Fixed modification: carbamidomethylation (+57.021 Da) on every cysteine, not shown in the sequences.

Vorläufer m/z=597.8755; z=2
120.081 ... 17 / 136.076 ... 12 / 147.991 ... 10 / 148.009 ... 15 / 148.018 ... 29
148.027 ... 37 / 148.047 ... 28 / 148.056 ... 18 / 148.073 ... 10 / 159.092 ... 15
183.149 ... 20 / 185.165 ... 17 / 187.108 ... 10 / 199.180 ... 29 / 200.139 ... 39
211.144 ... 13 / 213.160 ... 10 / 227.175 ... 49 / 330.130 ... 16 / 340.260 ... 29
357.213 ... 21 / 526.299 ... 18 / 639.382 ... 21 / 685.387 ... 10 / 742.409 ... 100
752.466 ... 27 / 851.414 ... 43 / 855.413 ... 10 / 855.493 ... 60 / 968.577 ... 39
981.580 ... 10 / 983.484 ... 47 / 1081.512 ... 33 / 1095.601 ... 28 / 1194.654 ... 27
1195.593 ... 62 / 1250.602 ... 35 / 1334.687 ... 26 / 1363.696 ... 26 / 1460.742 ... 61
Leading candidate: LLLLGSGVGTVR[+10.0083]
Est. probability: 0.85
Modified residues: a heavy SILAC label on R12
Elemental formula: C47[13C]6H97N11[15N]4O15
Explained intensity: 30%
Backbone bonds with an ion: 4 of 11
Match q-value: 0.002
Measured neutral mass: 1193.736 Da
Order taken from the database: S6-R12
Fragment matches:
742.409 → y8
855.493 → y9
227.175 → b2
968.577 → y10
340.260 → b3
199.180 → a2
357.213 → internal-VGTV
685.387 → y7

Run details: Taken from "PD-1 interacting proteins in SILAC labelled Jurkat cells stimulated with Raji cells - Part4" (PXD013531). In terms of species, the sample is from Homo sapiens. Sample details: strain: Jurkat T cells with heavy-labelled Raji B cells; material: PD-1-OST affinity-purified complexes from cell lysate; extract: Strep-Tactin affinity purification. Digestion: trypsin. Which instrument? Orbitrap Fusion Lumos. The peak lists were processed by MaxQuant, which moves fragments of known charge to their 1+ m/z.